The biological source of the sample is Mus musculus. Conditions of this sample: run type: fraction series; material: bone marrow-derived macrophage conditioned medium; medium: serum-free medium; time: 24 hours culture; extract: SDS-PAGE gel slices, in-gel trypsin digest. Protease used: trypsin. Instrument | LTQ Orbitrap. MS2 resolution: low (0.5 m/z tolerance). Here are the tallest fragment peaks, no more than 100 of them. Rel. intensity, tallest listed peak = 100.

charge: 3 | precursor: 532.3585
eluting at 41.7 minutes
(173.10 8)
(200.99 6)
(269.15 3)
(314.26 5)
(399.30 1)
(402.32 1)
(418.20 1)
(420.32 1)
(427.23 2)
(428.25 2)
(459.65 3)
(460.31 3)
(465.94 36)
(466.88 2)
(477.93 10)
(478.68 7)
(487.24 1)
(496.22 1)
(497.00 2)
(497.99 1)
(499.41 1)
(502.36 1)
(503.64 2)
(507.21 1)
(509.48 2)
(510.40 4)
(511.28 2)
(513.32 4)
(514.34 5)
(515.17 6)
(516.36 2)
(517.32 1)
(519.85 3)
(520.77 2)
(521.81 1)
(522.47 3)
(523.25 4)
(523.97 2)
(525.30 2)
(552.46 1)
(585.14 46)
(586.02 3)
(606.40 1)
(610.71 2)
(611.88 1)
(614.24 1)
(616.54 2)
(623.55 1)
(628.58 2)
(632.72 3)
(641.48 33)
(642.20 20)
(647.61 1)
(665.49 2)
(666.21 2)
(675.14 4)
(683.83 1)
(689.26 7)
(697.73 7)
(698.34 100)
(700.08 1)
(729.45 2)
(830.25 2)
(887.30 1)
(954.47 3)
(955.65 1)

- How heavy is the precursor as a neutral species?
  1594.054 Da = 3 × (m/z − 1.00728).

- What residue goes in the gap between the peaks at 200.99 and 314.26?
  The separation is 113.27, consistent with leucine or isoleucine (L/I) at residue mass 113.08.

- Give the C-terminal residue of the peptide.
  Arginine [R].

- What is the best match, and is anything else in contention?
  SIILTIPKITIKVR (0.99)

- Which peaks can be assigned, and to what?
  173.10 is a2+, 200.99 is b2+, 314.26 is b3+, 427.23 is b4+, 465.94 is y12+++, 477.93 is y8++, 515.17 is y4+, 516.36 is y4+ isotope, 585.14 is y10++, 641.48 is y11++, 698.34 is y12++, 954.47 is y8+, 955.65 is y8+ isotope